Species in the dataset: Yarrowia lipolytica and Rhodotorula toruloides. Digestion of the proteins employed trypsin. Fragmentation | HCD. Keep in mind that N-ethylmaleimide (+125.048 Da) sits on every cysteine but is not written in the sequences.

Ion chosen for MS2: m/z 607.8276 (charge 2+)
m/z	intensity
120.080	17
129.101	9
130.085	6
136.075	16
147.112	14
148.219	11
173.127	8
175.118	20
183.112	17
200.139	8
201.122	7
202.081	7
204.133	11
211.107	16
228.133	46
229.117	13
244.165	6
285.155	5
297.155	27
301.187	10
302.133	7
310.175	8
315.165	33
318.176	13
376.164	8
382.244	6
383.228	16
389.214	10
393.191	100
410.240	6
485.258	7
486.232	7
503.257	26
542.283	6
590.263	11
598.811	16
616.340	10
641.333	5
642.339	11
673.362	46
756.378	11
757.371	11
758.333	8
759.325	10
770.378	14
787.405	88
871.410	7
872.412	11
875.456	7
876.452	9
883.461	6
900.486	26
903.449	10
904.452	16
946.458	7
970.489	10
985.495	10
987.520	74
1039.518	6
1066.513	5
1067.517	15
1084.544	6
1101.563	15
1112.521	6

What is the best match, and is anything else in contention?
LNSLNGLNANGK
Reliability: very strong
Other possibilities: none found

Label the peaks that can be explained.
147.112: y1
204.133: y2
318.176: y3
389.214: y4
503.257: y5
616.340: y6
673.362: y7
787.405: y8
900.486: y9
987.520: y10
1101.563: y11
228.133: b2
315.165: b3
129.101: y1-H2O
130.085: y1-NH3
486.232: y5-NH3
770.378: y8-NH3
883.461: y9-NH3
970.489: y10-NH3
485.258: y10-H2O++
1084.544: y11-NH3
211.107: b2-NH3
297.155: b3-H2O
410.240: b4-H2O
200.139: a2
173.127: int(SL-CO)
183.112: int(SL-H2O)
201.122: int(SL)
202.081: int(NS)
285.155: int(LNG)

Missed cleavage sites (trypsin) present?
There are none.